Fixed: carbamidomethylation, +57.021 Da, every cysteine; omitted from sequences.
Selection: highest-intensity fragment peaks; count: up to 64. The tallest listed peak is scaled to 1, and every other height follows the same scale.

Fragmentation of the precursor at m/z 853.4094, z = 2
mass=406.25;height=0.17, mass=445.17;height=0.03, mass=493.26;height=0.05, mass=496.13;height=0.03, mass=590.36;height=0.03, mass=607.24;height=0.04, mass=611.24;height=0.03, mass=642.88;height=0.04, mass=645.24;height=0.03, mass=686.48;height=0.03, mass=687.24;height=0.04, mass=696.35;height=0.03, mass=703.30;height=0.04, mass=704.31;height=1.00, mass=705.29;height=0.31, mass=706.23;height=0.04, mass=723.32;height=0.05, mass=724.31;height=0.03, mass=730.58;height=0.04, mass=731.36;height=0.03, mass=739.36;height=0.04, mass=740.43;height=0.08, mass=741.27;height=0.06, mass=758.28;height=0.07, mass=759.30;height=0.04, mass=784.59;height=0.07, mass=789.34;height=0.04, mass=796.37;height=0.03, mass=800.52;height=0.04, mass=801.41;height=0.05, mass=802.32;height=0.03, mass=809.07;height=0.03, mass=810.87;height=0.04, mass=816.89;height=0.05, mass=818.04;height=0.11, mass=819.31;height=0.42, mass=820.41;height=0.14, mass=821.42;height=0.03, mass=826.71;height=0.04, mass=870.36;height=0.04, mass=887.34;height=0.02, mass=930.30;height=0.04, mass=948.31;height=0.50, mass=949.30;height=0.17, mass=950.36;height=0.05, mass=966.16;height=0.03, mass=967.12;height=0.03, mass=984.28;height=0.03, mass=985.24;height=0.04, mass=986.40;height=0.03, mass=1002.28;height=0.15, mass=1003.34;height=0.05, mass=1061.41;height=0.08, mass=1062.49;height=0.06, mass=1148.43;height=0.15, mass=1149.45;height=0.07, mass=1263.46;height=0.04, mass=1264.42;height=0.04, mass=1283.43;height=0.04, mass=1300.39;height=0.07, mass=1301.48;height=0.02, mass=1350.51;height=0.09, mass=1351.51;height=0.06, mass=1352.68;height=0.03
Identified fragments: 406.25 y4 | 493.26 y5 +S | 607.24 y6 +N | 704.31 y7 +P | 819.31 y8 +D | 948.31 y9 +E | 1061.41 y10 +I | 1148.43 y11 +S | 1263.46 y12 +D | 1350.51 y13 +S | 645.24 b6 | 758.28 b7 +I | 887.34 b8 +E | 1002.28 b9 +D | 1300.39 b12 +PNS | 687.24 y7-NH3 | 930.30 y9-H2O | 870.36 b8-NH3 | 984.28 b9-H2O | 985.24 b9-NH3 | 1283.43 b12-NH3 | 705.29 y7 M+1 | 759.30 b7 M+1 | 820.41 y8 M+1 | 949.30 y9 M+1 | 986.40 b9-NH3 M+1 | 1003.34 b9 M+1 | 1062.49 y10 M+1 | 1149.45 y11 M+1 | 1264.42 y12 M+1 | 1301.48 b12 M+1 | 1351.51 y13 M+1
Rank 1: LNQSDSIEDPNSPAGR[+6.0201], 99%
PTMs: a heavy SILAC label on R16
Molecular formula: C62[13C]6H110N22O29
Matched intensity: 76%
Cleavages seen: 10 of 15
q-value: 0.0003
Protein: Protein Hook homolog 3 (HOOK3, Q86VS8)
Position in protein: 227-242
Organism: Homo sapiens
Order not fixed by the main ion series: L1-Q3, P13-R16

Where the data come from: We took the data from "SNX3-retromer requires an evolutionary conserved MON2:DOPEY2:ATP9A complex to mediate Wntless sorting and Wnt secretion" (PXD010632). Sample: Homo sapiens. Sample details: strain: RPE-1; material: cell lysate; extract: GFP nanotrap immunoprecipitation; silac channels: GFP (light), GFP-SNX3 (medium), GFP-SNX12 (heavy). Digested with trypsin. The fragmentation method was CID, and the measurements were made on LTQ Orbitrap Velos. Fragments were measured at unit resolution, so match them within 0.5 m/z.